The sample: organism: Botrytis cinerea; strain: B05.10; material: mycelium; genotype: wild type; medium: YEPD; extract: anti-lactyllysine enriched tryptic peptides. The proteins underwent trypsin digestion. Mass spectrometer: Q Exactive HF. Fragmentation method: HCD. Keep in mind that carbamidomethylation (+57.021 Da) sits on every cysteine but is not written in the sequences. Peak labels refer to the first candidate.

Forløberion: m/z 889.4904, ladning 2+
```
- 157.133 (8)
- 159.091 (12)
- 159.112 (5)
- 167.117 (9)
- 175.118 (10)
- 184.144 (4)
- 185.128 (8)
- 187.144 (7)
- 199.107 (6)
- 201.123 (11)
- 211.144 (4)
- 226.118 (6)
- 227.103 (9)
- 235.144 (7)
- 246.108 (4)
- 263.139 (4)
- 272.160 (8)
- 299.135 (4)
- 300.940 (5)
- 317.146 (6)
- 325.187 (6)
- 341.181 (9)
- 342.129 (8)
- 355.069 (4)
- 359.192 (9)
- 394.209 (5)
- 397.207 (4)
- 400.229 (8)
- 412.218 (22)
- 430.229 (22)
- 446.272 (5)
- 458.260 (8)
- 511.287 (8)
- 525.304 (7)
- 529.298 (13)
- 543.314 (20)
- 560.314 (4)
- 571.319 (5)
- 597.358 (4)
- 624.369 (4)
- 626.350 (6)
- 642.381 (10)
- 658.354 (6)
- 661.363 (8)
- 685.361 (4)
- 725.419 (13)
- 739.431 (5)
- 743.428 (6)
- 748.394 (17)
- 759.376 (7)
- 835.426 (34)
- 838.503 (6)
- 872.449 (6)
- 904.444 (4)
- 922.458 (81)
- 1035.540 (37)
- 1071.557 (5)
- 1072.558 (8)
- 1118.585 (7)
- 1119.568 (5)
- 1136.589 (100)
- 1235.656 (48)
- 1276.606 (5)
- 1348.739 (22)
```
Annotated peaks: 175.118 [y1 +R], 446.272 [y4 +SAI], 560.314 [y5 +N], 661.363 [y6 +T], 748.394 [y7 +S], 835.426 [y8 +S], 922.458 [y9 +S], 1035.540 [y10 +L], 1136.589 [y11 +T], 1235.656 [y12 +V], 1348.739 [y13 +L], 185.128 [b2 +AI], 272.160 [b3 +S], 359.192 [b4 +S], 430.229 [b5 +A], 543.314 [b6 +L], 642.381 [b7 +V], 743.428 [b8 +T], 904.444 [y9-H2O], 1118.585 [y11-H2O], 1119.568 [y11-NH3], 167.117 [b2-H2O], 341.181 [b4-H2O], 412.218 [b5-H2O], 525.304 [b6-H2O], 624.369 [b7-H2O], 725.419 [b8-H2O], 838.503 [b9-H2O], 157.133 [a2], 201.123 [internal-IS], 246.108 [internal-SSA]
Best candidate: AISSALVTLSSSTNSAIR
Conf.: very strong, 99%
Mods: none
Molecular formula: C74H132N22O28
Theoretical neutral mass: 1776.9581 Da
Intensity explained: 73%
Cleavages seen: 14 of 17
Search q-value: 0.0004
Order not fixed by the main ion series: A1-I2, S15-I17